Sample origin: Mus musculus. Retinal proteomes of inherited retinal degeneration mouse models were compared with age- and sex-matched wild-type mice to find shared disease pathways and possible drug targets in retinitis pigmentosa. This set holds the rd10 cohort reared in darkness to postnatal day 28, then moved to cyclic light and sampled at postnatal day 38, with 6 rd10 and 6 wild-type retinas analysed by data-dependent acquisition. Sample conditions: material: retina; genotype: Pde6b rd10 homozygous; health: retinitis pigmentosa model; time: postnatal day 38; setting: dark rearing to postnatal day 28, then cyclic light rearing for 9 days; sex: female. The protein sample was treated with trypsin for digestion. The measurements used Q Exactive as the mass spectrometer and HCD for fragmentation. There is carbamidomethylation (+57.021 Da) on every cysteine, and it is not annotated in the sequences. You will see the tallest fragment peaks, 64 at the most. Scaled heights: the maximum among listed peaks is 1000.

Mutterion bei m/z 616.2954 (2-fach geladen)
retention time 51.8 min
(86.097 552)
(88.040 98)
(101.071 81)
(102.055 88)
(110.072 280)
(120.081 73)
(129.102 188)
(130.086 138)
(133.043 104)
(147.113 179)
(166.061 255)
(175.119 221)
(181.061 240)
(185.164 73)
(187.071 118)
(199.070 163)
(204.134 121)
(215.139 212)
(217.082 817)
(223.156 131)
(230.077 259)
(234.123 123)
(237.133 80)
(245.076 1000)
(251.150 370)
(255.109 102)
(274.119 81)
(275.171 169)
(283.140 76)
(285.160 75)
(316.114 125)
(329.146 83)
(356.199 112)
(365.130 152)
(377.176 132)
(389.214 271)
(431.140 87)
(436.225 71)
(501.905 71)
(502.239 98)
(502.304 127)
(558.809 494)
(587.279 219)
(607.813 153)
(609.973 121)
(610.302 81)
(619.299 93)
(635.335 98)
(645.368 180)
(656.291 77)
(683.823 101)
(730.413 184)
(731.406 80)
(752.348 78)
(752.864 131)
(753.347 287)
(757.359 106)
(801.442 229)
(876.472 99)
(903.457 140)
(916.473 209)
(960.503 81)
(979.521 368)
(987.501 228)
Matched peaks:
y1: 147.113
y2: 204.134
y3: 275.171
y4: 389.214
y5: 502.304
y7: 730.413
y8: 801.442
y9: 916.473
y10: 987.501
b2: 245.076
b3: 316.114
b4: 431.140
y1-18: 129.102
y1-17: 130.086
a1: 88.040
a2: 217.082
immonium L/I: 86.097
immonium E: 102.055
Putative IDs:
1. DEADADLINAGK [0.99]
Modifications: none
Theoretical neutral mass: 1230.5728 Da
Error: +2.8 ppm
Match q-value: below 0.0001
Protein match: Succinyl-CoA:3-ketoacid coenzyme A transferase 1, mitochondrial (Oxct1, Q9D0K2)
Position in protein: 357-368
Taxon: Mus musculus
Measured neutral mass: 1230.576 Da